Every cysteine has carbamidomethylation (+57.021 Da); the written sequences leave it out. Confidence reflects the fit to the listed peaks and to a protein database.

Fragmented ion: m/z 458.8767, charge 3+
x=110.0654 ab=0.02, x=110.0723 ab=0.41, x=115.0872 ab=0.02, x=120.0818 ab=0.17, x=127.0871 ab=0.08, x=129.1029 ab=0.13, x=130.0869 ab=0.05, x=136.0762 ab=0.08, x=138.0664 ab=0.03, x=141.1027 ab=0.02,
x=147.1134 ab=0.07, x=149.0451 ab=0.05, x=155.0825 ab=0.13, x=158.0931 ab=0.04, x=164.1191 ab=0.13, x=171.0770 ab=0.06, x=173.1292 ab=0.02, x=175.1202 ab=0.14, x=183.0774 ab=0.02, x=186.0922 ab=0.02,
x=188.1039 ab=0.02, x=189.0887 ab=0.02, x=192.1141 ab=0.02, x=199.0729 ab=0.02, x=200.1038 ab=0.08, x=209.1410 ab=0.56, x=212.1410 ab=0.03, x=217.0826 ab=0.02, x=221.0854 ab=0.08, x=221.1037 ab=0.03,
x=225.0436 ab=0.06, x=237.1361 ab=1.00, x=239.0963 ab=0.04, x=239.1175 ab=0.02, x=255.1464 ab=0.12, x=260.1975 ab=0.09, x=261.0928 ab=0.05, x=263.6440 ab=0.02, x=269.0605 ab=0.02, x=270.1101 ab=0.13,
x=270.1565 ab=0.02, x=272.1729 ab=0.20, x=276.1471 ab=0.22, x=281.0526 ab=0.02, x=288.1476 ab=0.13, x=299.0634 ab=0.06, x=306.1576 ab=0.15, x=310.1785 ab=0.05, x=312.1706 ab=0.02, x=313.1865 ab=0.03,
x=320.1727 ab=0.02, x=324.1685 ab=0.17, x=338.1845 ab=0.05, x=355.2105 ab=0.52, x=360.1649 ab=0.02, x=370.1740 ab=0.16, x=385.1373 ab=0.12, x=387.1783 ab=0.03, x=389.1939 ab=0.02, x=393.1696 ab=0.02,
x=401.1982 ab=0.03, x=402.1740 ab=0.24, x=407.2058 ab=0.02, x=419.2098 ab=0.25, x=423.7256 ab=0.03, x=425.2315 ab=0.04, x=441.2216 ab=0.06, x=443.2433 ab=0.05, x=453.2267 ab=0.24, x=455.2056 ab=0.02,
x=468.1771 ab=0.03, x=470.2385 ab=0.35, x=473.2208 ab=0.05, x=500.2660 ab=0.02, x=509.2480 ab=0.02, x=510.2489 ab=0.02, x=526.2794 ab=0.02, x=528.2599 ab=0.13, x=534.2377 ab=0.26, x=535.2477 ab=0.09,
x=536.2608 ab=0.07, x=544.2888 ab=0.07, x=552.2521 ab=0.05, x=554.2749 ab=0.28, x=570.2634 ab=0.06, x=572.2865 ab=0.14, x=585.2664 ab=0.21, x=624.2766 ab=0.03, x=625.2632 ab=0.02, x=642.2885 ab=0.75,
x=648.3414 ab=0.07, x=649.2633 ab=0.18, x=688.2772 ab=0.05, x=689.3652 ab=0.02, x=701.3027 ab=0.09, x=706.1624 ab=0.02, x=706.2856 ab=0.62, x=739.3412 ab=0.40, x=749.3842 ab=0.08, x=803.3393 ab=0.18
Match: HVSFTPGDDM[Oxidation]PR, probability 99%
Modified residues: oxidation on M10
Formula: C58H87N17O20S
Calculated mass: 1373.6034 Da
Precursor error: +3.5 ppm
Share of listed intensity explained: 73%
Bonds covered: 9 of 11
Source protein: Adenomatous polyposis coli protein (APC, P25054)
Neutral mass: 1373.608 Da
Marked peaks:
110.0654,b2-H2O²⁺
110.0723,immonium H
120.0818,immonium F
127.0871,internal PG-CO
155.0825,internal PG
158.0931,y1-NH3
175.1202,y1
209.1410,a2
237.1361,b2
255.1464,y2-NH3
270.1101,internal PGD
272.1729,y2
306.1576,b3-H2O
324.1685,b3
355.2105,y3-CH4SO
370.1740,y7-CH4SO²⁺
385.1373,internal PGDD
393.1696,y7-H2O²⁺
401.1982,y3-H2O
402.1740,y7²⁺
419.2098,y3
453.2267,b4-H2O
470.2385,y4-CH4SO
534.2377,y4
544.2888,a5
554.2749,b5-H2O
572.2865,b5
585.2664,y5-CH4SO
642.2885,y6-CH4SO
649.2633,y5
688.2772,y6-H2O
706.2856,y6
739.3412,y7-CH4SO
803.3393,y7

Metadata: Species of origin: Homo sapiens. The peptides result from digestion with trypsin. Fragmentation technique: HCD.